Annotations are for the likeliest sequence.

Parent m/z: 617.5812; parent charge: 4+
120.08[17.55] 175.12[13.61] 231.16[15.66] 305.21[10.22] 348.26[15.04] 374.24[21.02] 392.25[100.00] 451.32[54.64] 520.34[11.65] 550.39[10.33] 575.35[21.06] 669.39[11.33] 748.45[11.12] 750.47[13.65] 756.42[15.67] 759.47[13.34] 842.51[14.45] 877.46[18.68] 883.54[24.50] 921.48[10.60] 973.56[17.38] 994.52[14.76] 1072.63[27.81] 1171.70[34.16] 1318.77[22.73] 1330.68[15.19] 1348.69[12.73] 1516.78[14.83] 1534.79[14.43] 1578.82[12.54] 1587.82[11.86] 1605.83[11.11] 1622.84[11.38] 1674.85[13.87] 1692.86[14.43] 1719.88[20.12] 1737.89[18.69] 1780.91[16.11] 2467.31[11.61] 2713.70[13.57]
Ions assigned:
- 175.12: y1
- 883.54: y8
- 1622.84: y15
- 1780.91: y17
- 392.25: b1
- 1605.83: y15-NH3
- 669.39: b4-H2O
- 756.42: b5-H2O
- 2467.31: precursor
- 305.21: intact tag
Peptide: (+304.21)-SPPTSASVSTVIDGPTQILVR plus a calcium ion in place of two protons (+37.947 Da), site not determined
Assignment confidence: 40%
Next best: anything else (60%)
Neutral mass: 2466.296 Da

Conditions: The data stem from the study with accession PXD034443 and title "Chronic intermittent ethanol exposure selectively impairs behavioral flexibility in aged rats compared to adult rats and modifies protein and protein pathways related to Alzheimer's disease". Organism(s): Rattus norvegicus. The protease used was trypsin. Measured on Q Exactive HF.